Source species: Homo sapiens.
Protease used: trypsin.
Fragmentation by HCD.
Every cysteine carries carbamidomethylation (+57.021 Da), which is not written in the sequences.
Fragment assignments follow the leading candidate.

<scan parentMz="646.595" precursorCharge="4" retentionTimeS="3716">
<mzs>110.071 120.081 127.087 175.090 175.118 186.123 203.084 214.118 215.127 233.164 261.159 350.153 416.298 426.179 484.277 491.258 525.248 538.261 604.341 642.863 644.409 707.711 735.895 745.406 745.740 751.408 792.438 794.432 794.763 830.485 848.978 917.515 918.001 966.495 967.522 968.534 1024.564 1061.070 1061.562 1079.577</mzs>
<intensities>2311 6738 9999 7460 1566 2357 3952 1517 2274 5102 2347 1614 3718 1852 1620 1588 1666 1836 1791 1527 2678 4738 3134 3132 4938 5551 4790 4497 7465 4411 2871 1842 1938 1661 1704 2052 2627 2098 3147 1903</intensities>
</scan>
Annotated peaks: 175.118 y1 +R, 416.298 y3 +KL, 644.409 y5 +LD, 830.485 y6 +W, 484.277 y7 2+ +H, 1024.564 y8 +G, 642.863 y10 2+ +FL, 735.895 y12 2+ +GE, 792.438 y13 2+ +L, 848.978 y14 2+ +L, 917.515 y15 2+ +H, 1061.070 y18 2+ +ADT, 707.711 y18 3+, 745.406 y19 3+ +L, 794.432 y20 3+ +F, 203.084 b2 +AM, 350.153 b3 +F, 175.090 a2, 233.164 internal-FL-CO, 261.159 internal-FL, 110.071 immonium H, 120.081 immonium F, 745.740 y19 3+ isotope, 794.763 y20 3+ isotope, 1061.562 y18 2+ isotope
ID: AMFLADTHLLGEFLGHWLDKLR - very strong
Modified residues: none; Formula: C121H183N31O30S; Theoretical neutral mass: 2582.3468 Da; Bond coverage: 14 of 21; Protein match: Metallophosphoesterase 1 (MPPE1, Q53F39); Protein positions: 72-93; Taxon: Homo sapiens; Residues whose order the peaks leave open: A1-M2, A5-T7, G11-E12, F13-L14, L18-D19, K20-L21